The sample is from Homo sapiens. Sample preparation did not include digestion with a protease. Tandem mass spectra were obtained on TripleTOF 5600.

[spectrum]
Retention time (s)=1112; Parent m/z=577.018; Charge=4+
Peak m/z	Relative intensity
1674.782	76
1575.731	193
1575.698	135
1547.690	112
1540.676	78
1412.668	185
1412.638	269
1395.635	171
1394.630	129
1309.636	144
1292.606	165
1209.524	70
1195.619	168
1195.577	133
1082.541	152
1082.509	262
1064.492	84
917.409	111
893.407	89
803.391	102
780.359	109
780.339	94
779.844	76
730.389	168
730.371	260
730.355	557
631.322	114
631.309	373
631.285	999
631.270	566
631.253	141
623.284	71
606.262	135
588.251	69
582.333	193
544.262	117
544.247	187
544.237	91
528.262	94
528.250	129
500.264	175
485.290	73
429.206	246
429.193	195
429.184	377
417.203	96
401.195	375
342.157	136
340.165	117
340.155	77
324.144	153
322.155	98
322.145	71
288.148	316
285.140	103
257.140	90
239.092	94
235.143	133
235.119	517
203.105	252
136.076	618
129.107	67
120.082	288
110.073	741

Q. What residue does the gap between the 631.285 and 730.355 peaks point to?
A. Difference 99.070, in line with valine (V) (residue mass 99.068).

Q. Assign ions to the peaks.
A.
m/z 203.11: y2
m/z 340.17: y3
m/z 544.25: y5
m/z 631.29: y6
m/z 730.36: y7
m/z 893.41: y8
m/z 235.12: b2
m/z 606.26: b6
m/z 1082.51: b10
m/z 1195.58: b11
m/z 1309.64: b12
m/z 1412.64: b13
m/z 1575.70: b14
m/z 1674.78: b15
m/z 322.16: y3-H2O
m/z 288.15: b3-H2O
m/z 588.25: b6-H2O
m/z 803.39: b8-H2O
m/z 917.41: b9-H2O
m/z 1064.49: b10-H2O
m/z 1292.61: b12-NH3
m/z 1394.63: b13-H2O
m/z 1395.64: b13-NH3
m/z 779.84: b14-NH3++
m/z 342.16: internal GFH
m/z 110.07: imm H
m/z 120.08: imm F
m/z 136.08: imm Y
m/z 780.34: b14-NH3++ 13C

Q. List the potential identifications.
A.
  HPAENGKSNFLNCYVSGFHPS (0.99)

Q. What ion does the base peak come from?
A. m/z 631.285, ion y6, the last 6 residues (SGFHPS), charge 1+.

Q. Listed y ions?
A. y2, y3, y5, y6, y7 and y8.

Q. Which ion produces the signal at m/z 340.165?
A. m/z 340.165 = y3; the last 3 residues (HPS), charge 1+.